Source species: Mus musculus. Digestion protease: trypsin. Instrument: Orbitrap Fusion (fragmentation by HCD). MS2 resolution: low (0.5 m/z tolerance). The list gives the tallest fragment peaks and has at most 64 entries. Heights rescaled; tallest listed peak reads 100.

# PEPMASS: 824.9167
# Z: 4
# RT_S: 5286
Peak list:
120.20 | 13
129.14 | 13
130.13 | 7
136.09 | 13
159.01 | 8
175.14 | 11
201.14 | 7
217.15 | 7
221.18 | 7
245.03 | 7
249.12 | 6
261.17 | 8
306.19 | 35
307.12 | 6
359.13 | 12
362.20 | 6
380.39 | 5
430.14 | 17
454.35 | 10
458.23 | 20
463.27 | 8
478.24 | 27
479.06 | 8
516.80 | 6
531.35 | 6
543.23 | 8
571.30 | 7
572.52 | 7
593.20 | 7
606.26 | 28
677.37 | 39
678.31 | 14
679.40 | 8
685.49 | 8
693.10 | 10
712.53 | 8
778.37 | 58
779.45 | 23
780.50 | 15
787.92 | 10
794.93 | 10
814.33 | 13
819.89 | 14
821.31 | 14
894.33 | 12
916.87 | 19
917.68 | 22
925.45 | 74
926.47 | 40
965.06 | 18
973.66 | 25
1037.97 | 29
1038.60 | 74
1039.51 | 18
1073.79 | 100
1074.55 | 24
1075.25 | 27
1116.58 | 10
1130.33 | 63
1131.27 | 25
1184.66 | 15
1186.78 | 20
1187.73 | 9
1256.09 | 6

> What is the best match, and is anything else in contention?
LMNVIEKEKVPYTDDGLEAIIFTAQGDMR - 99%

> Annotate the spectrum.
175.14 → y1
306.19 → y2
478.24 → y4
606.26 → y5
677.37 → y6
778.37 → y7
925.45 → y8
463.27 → y8^2
1038.60 → y9
245.03 → b2
359.13 → b3
458.23 → b4
571.30 → b5
1184.66 → b10
916.87 → b16^2
973.66 → b17^2
1037.97 → b18^2
1073.79 → b19^2
1130.33 → b20^2
1186.78 → b21^2
217.15 → a2
120.20 → imm(F)
136.09 → imm(Y)
479.06 → y4 M+1
678.31 → y6 M+1
779.45 → y7 M+1
926.47 → y8 M+1
1039.51 → y9 M+1

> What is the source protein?
Replication factor C subunit 2 (Rfc2, Q9WUK4), residues 197 to 225.

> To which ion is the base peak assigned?
The ion at m/z 1073.79 is b19^2, corresponding to the first 19 residues (LMNVIEKEKVPYTDDGLEA), charge 2+.